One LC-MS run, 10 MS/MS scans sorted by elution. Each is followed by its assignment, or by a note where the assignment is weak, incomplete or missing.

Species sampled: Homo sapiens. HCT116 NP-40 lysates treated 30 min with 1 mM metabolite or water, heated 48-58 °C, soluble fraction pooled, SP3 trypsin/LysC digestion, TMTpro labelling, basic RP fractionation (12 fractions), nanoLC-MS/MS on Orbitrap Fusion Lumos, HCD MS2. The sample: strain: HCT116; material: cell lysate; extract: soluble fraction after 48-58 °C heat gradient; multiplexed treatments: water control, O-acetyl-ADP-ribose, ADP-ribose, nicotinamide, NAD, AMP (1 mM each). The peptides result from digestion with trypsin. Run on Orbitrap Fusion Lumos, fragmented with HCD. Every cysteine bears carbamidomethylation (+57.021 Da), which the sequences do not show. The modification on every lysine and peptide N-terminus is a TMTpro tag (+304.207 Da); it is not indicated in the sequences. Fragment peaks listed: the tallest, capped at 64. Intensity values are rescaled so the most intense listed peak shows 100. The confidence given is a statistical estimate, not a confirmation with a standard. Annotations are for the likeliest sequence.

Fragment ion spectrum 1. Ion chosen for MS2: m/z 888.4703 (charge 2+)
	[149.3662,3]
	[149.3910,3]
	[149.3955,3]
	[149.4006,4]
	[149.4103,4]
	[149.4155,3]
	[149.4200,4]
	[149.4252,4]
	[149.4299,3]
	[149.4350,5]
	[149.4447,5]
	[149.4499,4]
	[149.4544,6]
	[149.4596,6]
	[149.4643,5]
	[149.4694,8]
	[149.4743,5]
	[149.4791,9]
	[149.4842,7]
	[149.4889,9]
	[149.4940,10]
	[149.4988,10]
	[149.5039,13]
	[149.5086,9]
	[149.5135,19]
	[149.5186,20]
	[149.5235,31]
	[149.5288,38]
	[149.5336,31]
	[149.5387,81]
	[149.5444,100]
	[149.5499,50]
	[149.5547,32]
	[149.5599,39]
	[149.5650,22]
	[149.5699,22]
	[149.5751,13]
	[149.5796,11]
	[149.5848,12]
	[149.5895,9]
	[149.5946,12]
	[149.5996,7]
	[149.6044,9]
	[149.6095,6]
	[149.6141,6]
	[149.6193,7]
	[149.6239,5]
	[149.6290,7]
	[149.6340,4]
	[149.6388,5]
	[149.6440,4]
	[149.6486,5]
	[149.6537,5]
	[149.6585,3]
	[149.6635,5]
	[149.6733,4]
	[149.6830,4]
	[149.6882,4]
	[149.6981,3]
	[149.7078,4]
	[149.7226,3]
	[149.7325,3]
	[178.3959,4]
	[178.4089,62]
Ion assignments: -
Candidate sequences: no confident match

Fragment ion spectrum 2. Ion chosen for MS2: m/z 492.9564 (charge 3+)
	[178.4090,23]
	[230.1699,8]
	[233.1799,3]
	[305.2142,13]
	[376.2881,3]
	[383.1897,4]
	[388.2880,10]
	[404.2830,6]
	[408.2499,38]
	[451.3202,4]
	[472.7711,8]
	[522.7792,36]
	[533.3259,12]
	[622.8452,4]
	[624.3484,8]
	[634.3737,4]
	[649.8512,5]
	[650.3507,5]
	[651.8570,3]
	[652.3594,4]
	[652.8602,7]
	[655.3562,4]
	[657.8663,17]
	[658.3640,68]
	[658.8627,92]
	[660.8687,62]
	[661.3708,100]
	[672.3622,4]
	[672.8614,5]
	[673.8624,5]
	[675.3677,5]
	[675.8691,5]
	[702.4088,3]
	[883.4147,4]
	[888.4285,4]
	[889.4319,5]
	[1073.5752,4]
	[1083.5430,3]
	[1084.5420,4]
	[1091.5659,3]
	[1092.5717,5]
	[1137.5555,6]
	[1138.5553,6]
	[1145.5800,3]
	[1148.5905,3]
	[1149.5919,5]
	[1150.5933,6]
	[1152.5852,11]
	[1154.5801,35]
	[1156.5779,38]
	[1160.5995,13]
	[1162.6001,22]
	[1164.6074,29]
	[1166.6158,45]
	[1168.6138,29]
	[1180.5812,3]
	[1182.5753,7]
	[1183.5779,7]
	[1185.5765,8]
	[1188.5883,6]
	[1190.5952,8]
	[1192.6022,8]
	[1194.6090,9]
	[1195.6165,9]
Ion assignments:
y5: 702.41
y6 2+ +L: 408.25
y7 2+ +E: 472.77
y8 +E: 1073.58
b1 +V: 404.28
b2 +E: 533.33
a1: 376.29
a3: 634.37
cleaved tag: 305.21
Candidate sequences:
1) VEELQRSRR (prob. 45%)
2) something unlisted (prob. 55%)

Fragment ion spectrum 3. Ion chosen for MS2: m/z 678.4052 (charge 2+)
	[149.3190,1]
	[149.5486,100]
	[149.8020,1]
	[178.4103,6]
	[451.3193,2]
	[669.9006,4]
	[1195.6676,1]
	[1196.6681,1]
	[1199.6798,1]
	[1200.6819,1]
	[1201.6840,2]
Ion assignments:
y1 +K: 451.32
parent-NH3 2+: 669.90
Candidate sequences:
1) SLDIDGK (prob. 40%)
2) something unlisted (prob. 60%)

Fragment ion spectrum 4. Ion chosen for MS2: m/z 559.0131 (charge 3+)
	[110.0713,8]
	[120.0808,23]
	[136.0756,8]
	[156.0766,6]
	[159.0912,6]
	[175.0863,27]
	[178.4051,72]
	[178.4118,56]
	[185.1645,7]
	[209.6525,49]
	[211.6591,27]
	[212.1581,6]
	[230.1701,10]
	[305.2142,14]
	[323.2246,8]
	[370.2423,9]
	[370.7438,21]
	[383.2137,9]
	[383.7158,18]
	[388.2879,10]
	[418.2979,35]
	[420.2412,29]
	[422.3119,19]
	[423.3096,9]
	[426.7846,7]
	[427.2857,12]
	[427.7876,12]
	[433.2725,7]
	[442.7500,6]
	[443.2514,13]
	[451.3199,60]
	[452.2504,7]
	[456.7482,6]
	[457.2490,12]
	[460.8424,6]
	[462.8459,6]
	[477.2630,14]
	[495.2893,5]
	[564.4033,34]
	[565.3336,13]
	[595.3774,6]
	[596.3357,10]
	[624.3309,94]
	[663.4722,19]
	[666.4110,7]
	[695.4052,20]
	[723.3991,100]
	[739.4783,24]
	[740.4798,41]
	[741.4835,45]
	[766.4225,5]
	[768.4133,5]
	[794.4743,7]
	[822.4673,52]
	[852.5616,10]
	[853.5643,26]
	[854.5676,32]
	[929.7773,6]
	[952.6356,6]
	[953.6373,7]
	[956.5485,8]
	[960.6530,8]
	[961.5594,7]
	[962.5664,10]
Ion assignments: -
Candidate sequences: no peptide assigned

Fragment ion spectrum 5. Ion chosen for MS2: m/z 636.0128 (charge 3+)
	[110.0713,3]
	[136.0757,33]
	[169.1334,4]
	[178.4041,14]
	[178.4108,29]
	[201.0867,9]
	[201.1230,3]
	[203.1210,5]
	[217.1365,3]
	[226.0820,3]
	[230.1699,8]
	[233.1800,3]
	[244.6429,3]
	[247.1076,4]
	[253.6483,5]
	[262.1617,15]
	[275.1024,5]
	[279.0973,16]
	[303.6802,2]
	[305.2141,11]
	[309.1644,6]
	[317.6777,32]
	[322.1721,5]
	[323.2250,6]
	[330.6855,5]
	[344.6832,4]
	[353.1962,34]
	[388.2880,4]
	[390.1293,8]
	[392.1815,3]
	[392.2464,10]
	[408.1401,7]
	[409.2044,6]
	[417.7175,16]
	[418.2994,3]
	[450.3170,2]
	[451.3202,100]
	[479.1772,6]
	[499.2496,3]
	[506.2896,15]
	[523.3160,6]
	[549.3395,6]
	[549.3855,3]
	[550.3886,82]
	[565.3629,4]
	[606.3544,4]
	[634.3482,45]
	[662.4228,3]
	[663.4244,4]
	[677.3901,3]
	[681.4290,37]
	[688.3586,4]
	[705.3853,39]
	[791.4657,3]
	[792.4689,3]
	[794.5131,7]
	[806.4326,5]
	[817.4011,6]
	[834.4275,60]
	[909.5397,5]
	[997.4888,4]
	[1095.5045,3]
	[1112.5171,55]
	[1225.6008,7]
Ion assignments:
y1 +K: 451.32
y2 +V: 550.39
y3 +M: 681.43
y4 +L: 794.51
y5 +D: 909.54
b1 +S: 392.25
b2 +N: 506.29
b3 +Q: 634.35
b4 +A: 705.39
b5 +E: 834.43
b6 +Y: 997.49
b7 +D: 1112.52
b8 +L: 1225.60
b4-NH3: 688.36
b5-NH3: 817.40
a3: 606.35
a4: 677.39
a5: 806.43
internal AE: 201.09
internal YD: 279.10
internal EYD-H2O: 390.13
internal YDL: 392.18
internal EYD: 408.14
internal AEYD: 479.18
imm Y: 136.08
cleaved tag: 305.21
Candidate sequences:
1) SNQAEYDLMVK (prob. 99%)
Share of listed intensity explained: 68%

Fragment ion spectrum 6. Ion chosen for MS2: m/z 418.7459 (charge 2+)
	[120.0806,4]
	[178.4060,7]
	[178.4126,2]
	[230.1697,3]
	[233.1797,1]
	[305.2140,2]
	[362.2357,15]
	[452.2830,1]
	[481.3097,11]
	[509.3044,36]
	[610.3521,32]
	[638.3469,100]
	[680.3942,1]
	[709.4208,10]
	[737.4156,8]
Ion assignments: -
Candidate sequences: not identified

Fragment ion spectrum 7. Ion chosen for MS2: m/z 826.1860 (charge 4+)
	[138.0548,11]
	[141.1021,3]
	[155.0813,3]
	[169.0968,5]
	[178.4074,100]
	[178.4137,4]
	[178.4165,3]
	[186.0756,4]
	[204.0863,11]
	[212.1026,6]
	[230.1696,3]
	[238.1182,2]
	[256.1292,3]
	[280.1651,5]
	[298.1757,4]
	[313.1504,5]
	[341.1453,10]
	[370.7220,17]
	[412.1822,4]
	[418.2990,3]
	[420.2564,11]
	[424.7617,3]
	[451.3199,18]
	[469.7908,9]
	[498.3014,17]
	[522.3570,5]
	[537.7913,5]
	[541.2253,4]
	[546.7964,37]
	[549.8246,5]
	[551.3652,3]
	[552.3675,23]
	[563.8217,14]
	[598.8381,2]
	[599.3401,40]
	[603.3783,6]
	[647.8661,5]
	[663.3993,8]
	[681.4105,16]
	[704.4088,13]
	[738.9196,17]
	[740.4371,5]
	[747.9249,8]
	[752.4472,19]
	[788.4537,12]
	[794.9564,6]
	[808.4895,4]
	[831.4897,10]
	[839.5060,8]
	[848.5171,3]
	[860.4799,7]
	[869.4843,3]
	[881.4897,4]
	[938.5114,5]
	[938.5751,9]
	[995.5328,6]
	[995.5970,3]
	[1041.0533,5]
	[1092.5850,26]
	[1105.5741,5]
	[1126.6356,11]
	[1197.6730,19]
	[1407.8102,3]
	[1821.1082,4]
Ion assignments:
y1 +K: 451.32
y2 +T: 552.37
y3 +E: 681.41
y4 +A: 752.45
y5 +E: 881.49
y6 +G: 938.51
y7 +G: 995.53
y8 +P: 1092.59
y8 2+: 546.80
b1 +L: 418.30
b3 +GQ: 603.38
b4 +H: 740.44
b4 2+: 370.72
b5 +V: 839.51
b5 2+: 420.26
b6 +V: 938.58
b6 2+: 469.79
b7 +G: 995.60
b7 2+: 498.30
b8 +M: 1126.64
b8 2+: 563.82
b9 +A: 1197.67
b9 2+: 599.34
b10 2+ +P: 647.87
b11 +L: 1407.81
b11 2+: 704.41
b12 2+ +S: 747.92
b15 2+ +VGS: 869.48
b18 2+ +LDD: 1041.05
b19 2+ +E: 1105.57
y3-H2O: 663.40
y8-H2O 2+: 537.79
b12-H2O 2+: 738.92
b13-H2O 2+: 788.45
b15-H2O 2+: 860.48
internal AP-CO: 141.10
internal PG: 155.08
internal AP: 169.10
internal PGG: 212.10
internal PLS-H2O: 280.17
internal PLS: 298.18
internal EPGG: 341.15
internal PGGEA: 412.18
internal PGGEAE: 541.23
Candidate sequences:
1) LGQHVVGMAPLSVGSLDDEPGGEAETK (prob. 99%)
Share of listed intensity explained: 70%

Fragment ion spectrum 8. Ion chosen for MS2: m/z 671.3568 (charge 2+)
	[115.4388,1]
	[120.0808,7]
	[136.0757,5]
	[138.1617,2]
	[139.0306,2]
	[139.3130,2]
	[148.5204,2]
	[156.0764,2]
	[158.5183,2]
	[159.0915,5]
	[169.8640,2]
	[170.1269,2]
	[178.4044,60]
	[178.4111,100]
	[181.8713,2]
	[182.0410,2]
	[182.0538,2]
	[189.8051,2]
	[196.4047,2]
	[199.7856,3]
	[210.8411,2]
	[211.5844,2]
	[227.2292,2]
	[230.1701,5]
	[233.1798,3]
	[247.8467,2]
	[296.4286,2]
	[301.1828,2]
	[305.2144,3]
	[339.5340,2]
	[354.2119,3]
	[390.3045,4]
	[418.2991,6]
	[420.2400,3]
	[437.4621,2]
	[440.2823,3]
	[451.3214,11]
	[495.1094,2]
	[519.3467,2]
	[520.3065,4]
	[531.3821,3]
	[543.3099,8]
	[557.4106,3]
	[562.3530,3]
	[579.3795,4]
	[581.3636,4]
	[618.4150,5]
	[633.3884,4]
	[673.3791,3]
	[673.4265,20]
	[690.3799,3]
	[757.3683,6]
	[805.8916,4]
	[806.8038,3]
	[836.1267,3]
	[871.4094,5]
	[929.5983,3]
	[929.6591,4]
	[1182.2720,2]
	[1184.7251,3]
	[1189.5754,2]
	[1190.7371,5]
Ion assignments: -
Candidate sequences: unidentified

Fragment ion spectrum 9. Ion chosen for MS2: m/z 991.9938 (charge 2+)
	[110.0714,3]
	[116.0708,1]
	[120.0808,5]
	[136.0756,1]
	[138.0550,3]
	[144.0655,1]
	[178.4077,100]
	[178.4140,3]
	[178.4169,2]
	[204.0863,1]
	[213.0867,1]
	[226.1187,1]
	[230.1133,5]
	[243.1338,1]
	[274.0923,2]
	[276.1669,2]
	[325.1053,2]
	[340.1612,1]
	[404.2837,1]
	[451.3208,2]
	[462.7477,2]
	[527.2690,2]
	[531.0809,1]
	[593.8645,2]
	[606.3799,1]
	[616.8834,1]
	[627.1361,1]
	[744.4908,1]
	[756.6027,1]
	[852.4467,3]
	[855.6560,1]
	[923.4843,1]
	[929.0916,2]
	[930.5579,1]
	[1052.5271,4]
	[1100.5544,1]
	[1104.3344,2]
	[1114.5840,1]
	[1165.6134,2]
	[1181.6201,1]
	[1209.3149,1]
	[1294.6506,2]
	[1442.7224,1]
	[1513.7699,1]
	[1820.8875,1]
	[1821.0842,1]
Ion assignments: -
Candidate sequences: unassigned

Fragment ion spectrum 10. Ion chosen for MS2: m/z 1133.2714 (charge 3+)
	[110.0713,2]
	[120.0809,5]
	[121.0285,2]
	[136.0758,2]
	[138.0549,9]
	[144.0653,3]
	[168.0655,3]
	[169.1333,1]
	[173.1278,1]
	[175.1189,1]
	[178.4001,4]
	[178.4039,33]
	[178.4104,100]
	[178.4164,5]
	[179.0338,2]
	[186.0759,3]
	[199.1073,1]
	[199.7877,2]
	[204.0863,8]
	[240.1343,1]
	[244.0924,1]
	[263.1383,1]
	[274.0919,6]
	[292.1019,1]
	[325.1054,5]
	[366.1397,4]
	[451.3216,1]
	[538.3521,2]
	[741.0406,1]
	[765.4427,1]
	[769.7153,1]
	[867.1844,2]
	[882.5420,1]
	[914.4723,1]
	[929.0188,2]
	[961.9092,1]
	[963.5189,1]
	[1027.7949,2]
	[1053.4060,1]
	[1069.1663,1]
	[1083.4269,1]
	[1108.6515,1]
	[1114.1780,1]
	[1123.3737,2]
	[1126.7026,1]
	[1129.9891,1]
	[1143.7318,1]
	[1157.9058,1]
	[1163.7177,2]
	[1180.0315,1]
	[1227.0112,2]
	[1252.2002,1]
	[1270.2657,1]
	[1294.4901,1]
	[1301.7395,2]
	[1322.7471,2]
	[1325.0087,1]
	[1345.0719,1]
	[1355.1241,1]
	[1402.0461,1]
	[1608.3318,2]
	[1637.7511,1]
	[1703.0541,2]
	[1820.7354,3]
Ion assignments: -
Candidate sequences: no confident match